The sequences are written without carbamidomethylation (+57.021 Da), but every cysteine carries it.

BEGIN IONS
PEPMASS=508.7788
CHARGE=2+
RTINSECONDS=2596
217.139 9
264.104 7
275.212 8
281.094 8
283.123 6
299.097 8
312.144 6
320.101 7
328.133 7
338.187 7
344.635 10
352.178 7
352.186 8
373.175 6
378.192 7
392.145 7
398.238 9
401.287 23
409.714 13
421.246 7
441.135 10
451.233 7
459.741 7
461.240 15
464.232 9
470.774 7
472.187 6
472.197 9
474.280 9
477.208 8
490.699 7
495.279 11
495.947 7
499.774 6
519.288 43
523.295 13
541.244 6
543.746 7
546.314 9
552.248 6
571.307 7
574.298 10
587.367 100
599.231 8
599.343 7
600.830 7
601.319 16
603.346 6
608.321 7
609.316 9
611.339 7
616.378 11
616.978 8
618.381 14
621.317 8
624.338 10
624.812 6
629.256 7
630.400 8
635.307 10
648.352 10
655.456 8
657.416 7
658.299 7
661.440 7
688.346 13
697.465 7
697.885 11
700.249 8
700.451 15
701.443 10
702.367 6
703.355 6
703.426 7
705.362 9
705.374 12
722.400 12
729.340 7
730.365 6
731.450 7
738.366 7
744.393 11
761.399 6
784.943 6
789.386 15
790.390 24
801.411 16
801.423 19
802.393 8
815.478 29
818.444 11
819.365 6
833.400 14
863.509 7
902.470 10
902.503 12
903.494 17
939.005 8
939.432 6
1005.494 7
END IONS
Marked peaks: 401.287 = y3 | 587.367 = y4 | 700.451 = y5 | 815.478 = y6 | 902.503 = y7 | 299.097 = b4-18 | 499.774 = precursor-18^2
Best hit: GGSDIWLIR
Probability correct: 80%
Not ruled out: GGSDIWLLR (confidence 15%)
Precursor neutral mass: 1015.543 Da

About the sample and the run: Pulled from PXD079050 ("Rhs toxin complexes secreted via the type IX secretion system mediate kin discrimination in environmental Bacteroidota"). The sample derives from Chryseobacterium nematophagum. Conditions of this sample: material: culture supernatant (secreted proteins); time: overnight culture; extract: TCA precipitation. The enzyme used for digestion was trypsin. The mass spectrometer used for acquisition was timsTOF HT.